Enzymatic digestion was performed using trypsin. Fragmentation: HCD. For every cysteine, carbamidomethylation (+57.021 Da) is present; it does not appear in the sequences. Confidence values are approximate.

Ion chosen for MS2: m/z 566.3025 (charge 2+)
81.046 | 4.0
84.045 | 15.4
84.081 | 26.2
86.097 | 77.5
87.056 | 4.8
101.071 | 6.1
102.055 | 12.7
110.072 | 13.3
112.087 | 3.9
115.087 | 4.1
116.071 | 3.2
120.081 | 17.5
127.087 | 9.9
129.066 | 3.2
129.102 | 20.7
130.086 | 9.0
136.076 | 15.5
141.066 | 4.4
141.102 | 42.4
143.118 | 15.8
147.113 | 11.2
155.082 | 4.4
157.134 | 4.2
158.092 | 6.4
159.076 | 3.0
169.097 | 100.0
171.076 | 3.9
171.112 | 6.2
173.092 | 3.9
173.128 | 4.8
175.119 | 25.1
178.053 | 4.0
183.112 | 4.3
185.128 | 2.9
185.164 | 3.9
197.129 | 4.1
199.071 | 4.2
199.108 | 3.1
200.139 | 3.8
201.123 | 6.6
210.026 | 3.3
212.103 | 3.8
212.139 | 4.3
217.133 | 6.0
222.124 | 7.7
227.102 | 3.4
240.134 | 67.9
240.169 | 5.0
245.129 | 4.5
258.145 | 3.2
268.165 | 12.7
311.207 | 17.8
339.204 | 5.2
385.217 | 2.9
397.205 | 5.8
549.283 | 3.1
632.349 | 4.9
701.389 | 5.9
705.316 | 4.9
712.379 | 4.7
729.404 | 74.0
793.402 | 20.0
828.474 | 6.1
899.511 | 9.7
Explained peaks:
84.05,immonium Q-NH3
101.07,immonium Q
112.09,immonium R-NH3
120.08,immonium F
141.10,a(2)
158.09,y(1)-NH3
169.10,b(2)
175.12,y(1)
212.14,a(3)
222.12,b(3)-H2O
240.13,b(3)
268.17,internal PAV
311.21,a(4)
339.20,b(4)
385.22,y(3)-NH3
397.21,y(6)^2
549.28,y(4)
632.35,y(5)-CH4SO
729.40,y(6)-CH4SO
793.40,y(6)
828.47,y(7)-CH4SO
899.51,y(8)-CH4SO
Peptide call: APAVPFM(+15.99)QVR
Estimated probability: 99%
Modifications: oxidation on M7
Calculated monoisotopic mass: 1130.5907 Da
Precursor error: -0.2 ppm
Bond coverage: 5 of 9
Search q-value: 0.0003